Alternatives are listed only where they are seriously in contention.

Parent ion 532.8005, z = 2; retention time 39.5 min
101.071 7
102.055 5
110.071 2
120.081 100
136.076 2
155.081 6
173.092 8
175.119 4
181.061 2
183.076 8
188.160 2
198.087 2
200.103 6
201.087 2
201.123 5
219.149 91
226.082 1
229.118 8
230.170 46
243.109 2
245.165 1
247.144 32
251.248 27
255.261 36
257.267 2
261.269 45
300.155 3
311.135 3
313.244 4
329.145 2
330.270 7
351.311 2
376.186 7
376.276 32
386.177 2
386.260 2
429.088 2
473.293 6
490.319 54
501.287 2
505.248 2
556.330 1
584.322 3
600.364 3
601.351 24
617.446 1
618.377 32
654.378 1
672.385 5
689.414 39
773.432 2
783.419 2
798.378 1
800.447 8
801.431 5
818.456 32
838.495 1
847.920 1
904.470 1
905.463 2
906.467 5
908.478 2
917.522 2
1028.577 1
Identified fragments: 101.071: imm Q, 102.055: imm E, 120.081: imm F, 173.092: int. EA-CO, 183.076: int. EA-H2O, 200.103: int. AQ, 201.087: int. EA, 201.123: int. VE-CO, 219.149: a2, 229.118: int. VE, 230.170: whole tag, 243.109: int. QN, 247.144: b2, 300.155: int. VEA, 311.135: int. EAQ-H2O, 329.145: int. EAQ, 376.186: b3, 376.276: y1, 473.293: y2-NH3, 490.319: y2, 600.364: y3-H2O, 601.351: y3-NH3, 618.377: y3, 672.385: y4-NH3, 689.414: y4, 800.447: y5-H2O, 801.431: y5-NH3, 818.456: y5, 917.522: y6
Call: FVEAQNK[TMT6plex] (confidence 99%)
Molecular formula: C45[13C]4H78N11[15N]O14
Calculated mass: 1063.5865 Da
Error: -0.0 ppm
Cleavages seen: 6 of 6
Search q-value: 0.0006
Protein match: Uncharacterized protein (MGAL_10B077567, A0A8B6HIW0)
Measured neutral mass: 1063.586 Da
Order taken from the database: none

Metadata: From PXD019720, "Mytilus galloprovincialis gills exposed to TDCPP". The sample analysed here came from Mytilus galloprovincialis. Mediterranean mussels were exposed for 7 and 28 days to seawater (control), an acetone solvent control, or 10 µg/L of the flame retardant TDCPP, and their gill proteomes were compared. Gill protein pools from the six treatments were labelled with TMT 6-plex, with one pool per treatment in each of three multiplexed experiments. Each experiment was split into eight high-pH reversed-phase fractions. Experimental condition: run type: fraction series; material: gills; mixed conditions: control, solvent control (acetone) and TDCPP 10 µg/L at 7 and 28 days; extract: high pH reversed-phase peptide fraction; fraction: fraction 2. Enzyme: trypsin. Instrument for these spectra: LTQ Orbitrap Elite.